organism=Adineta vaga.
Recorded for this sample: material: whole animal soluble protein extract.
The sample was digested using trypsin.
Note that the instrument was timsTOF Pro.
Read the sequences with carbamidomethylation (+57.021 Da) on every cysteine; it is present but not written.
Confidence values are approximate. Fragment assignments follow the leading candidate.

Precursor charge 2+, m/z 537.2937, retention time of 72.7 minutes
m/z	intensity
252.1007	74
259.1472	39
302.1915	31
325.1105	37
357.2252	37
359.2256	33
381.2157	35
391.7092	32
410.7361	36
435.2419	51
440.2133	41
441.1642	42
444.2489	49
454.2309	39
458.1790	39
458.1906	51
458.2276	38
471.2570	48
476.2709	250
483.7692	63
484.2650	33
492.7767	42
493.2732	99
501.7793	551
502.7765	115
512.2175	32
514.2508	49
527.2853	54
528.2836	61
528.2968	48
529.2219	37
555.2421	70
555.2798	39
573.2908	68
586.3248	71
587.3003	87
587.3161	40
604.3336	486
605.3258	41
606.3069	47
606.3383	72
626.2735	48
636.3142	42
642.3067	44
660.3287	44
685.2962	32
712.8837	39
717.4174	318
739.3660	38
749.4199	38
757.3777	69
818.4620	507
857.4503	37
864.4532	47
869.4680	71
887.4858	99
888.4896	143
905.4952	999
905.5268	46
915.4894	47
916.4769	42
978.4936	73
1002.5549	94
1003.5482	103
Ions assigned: 476.2709 -> y4, 604.3336 -> y5 +Q, 717.4174 -> y6 +I, 818.4620 -> y7 +T, 905.4952 -> y8 +S, 1002.5549 -> y9 +P, 501.7793 -> y9(2+), 586.3248 -> y5-H2O, 587.3003 -> y5-NH3, 887.4858 -> y8-H2O, 444.2489 -> y8-H2O(2+), 492.7767 -> y9-H2O(2+), 493.2732 -> y9-NH3(2+), 528.2968 -> precursor-H2O(2+), 458.2276 -> int(QTEV), 527.2853 -> int(PSTIQ)
Possible sequences:
- APSTIQTEVK | tentative
- APSTLQTEVK | tentative
I/L variants: identical fragment masses.
Precursor neutral mass: 1072.573 Da